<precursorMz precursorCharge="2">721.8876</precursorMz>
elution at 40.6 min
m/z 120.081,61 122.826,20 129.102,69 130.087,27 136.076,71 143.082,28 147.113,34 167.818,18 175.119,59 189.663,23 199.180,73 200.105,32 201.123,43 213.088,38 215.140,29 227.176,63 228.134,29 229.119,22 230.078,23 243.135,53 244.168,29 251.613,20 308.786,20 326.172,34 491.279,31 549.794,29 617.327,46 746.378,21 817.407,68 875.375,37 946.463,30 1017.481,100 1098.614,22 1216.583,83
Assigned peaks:
y1 +R: 175.119
y5: 617.327
y6 +E: 746.378
y7 +A: 817.407
y8 +E: 946.463
y9 +A: 1017.481
y11 +AQ: 1216.583
b2 +IL: 227.176
a2: 199.180
Candidate: ILAQAEAELEAER
Confidence: 0.90
Formula: C61H103N17O23 | Theoretical neutral mass: 1441.7413 Da | Precursor mass error: +13.4 ppm | Intensity explained: 39% | Cleavages seen: 7 of 12 | Order not fixed by the main ion series: A3-Q4, L9-E12

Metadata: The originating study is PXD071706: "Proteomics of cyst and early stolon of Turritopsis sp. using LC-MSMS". The sample: organism: Turritopsis sp; material: early stolon; treatment: mechanical injury. The digestion used trypsin. Instrument: LTQ Orbitrap (fragmentation by HCD).